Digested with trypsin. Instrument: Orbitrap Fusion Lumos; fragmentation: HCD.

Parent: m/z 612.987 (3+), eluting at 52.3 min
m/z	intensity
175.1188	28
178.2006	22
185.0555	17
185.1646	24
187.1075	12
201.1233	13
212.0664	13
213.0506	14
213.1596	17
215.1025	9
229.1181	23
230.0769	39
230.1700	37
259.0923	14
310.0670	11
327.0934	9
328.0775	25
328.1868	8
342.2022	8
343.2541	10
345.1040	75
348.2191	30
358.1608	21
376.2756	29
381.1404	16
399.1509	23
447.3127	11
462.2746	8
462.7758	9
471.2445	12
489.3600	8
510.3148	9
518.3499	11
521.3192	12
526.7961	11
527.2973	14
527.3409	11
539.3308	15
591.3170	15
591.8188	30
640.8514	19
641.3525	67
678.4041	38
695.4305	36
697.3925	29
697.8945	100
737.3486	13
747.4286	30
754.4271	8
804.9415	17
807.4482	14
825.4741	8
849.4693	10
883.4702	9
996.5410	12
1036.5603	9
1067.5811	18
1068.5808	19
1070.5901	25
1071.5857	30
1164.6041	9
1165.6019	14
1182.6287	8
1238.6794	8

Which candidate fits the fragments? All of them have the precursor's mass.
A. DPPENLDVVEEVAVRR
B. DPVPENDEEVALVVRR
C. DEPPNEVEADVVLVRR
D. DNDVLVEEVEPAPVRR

D, i.e. DNDVLVEEVEPAPVRR.

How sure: 99%
Peaks accounted for:
175.1188  y1
527.3409  y4
695.4305  y6
348.2191  y6(2+)
462.2746  y8(2+)
526.7961  y9(2+)
591.3170  y10(2+)
640.8514  y11(2+)
697.3925  y12(2+)
230.0769  b2
345.1040  b3
510.3148  y4-NH3
678.4041  y6-NH3
807.4482  y7-NH3
1164.6041  y10-NH3
212.0664  b2-H2O
213.0506  b2-NH3
327.0934  b3-H2O
328.0775  b3-NH3
328.1868  int. DVL
342.2022  int. LVE
358.1608  int. VEE
471.2445  int. LVEE
521.3192  int. PAPVR
462.7758  y8(2+) isotope
527.2973  y9(2+) isotope